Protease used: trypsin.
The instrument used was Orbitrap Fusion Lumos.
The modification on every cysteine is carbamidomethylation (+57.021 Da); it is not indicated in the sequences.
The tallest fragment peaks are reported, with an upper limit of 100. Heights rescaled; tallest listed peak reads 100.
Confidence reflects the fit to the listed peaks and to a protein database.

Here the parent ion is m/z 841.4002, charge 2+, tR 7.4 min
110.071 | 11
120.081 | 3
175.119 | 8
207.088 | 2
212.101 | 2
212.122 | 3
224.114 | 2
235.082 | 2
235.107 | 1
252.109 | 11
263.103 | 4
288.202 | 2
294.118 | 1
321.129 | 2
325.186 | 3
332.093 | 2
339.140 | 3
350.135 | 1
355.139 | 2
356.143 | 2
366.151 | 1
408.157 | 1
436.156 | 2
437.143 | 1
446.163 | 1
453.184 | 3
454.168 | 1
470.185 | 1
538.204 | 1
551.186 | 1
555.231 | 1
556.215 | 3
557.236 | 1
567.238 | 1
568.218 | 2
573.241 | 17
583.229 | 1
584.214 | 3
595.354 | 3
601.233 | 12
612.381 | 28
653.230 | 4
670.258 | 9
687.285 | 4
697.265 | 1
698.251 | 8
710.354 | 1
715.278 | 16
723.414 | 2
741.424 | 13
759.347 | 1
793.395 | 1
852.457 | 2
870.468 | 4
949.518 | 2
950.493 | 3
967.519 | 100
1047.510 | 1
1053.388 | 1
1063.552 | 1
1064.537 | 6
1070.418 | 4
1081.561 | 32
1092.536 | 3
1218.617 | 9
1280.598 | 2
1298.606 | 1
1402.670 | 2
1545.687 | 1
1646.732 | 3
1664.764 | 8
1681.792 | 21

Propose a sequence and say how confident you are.
FDSNHNPEEPNIIR (99%)

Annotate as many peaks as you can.
110.071: Imm-H | 120.081: Imm-F | 175.119: y1 | 212.101: internal NP | 224.114: internal NH-28 | 235.107: a2 | 252.109: internal NH | 263.103: b2 | 288.202: y2 | 321.129: internal SNH-18 | 325.186: internal PNI | 339.140: internal SNH | 350.135: b3 | 356.143: internal PEE | 366.151: internal NHN | 446.163: b4-18 | 453.184: internal SNHN | 454.168: internal DSNH | 470.185: internal NPEE | 567.238: internal PEEPN | 573.241: a5 | 583.229: b5-18 | 584.214: b5-17 | 595.354: y5-17 | 601.233: b5 | 612.381: y5 | 687.285: a6 | 697.265: b6-18 | 698.251: b6-17 | 710.354: y12^2+ | 715.278: b6 | 723.414: y6-18 | 741.424: y6 | 759.347: y13-17^2+ | 852.457: y7-18 | 870.468: y7 | 949.518: y8-18 | 950.493: y8-17 | 967.519: y8 | 1053.388: b9-17 | 1063.552: y9-18 | 1064.537: y9-17 | 1070.418: b9 | 1081.561: y9 | 1218.617: y10 | 1402.670: y12-17 | 1681.792: precursor

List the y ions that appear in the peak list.
y1, y2, y5, y6, y7, y8, y9, y10 and y12.

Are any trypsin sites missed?
Missed cleavages: none.

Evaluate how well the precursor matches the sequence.
Calc. m/z 841.4001, error +0.1 ppm.